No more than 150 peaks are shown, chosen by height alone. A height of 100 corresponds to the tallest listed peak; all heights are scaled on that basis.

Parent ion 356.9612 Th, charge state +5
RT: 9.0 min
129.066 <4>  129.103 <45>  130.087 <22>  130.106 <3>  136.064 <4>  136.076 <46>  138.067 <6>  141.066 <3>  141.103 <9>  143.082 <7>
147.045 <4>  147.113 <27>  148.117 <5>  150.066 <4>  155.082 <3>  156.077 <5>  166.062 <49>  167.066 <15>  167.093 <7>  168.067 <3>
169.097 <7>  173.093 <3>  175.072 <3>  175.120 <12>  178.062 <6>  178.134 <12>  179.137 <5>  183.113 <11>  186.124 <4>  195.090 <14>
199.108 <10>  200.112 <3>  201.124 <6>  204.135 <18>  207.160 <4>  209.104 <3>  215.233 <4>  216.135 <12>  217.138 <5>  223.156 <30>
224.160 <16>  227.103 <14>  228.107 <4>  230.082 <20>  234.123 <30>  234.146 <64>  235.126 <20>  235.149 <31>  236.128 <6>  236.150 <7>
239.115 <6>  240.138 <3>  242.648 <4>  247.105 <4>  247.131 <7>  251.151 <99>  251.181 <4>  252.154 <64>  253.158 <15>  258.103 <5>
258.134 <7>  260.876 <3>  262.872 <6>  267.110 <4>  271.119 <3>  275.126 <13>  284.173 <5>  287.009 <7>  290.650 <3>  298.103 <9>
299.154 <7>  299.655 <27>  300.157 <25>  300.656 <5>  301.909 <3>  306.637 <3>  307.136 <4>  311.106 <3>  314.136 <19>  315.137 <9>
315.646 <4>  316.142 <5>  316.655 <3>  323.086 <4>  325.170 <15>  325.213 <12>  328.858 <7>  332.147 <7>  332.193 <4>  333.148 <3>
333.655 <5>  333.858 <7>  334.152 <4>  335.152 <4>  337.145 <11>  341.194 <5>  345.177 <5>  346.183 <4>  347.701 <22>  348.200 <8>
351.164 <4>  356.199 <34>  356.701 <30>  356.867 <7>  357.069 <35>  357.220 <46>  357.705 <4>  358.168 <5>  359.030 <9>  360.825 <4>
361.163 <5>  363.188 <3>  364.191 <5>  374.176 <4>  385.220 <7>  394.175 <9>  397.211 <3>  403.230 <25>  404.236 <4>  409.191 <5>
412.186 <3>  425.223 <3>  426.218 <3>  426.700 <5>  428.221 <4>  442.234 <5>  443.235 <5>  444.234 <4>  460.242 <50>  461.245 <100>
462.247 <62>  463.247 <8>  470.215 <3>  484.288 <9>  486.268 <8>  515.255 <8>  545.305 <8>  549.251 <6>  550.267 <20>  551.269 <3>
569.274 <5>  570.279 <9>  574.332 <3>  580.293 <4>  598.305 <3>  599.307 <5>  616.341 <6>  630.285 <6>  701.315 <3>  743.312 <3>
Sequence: GHHHHHHEAADSSHGK
ID confidence: 0.90
Mods: none
Theoretical neutral mass: 1779.7687 Da
Precursor error: +0.5 ppm
Intensity explained: 14%
Cleavages seen: 11 of 15
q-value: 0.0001
Protein: Putative RNA-binding protein 15B (RBM15B, Q8NDT2)
Taxon: Homo sapiens
Observed mass: 1779.770 Da
Order taken from the database: G1-H2, H7-E8
Assigned peaks: y1-H2O+ = 129.103, y1-NH3+ = 130.087, y1-H2O+ M+1 = 130.106, y1+ = 147.113, y1+ M+1 = 148.117, a2+ = 167.093, y2-H2O+ = 186.124, b2+ = 195.090, y2+ = 204.135, y5++ = 258.134, y6-H2O++ = 306.637, y6-NH3++ = 307.136, b3-H2O+ = 314.136, b3-H2O+ M+1 = 315.137, y6++ = 315.646, b3+ = 332.147, b3+ M+1 = 333.148, b8+++ = 337.145, y3+ = 341.194, y7++ = 351.164, b9+++ = 360.825, b9+++ M+1 = 361.163, y4+ = 428.221, y5+ = 515.255, y6+ = 630.285, y7+ = 701.315, b6+ = 743.312

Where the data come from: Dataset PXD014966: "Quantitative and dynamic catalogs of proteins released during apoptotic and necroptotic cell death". The sample analysed here came from Homo sapiens. Sample details: time: 7 h; method: label-free. Protease for the digest: trypsin. The fragmentation method was HCD.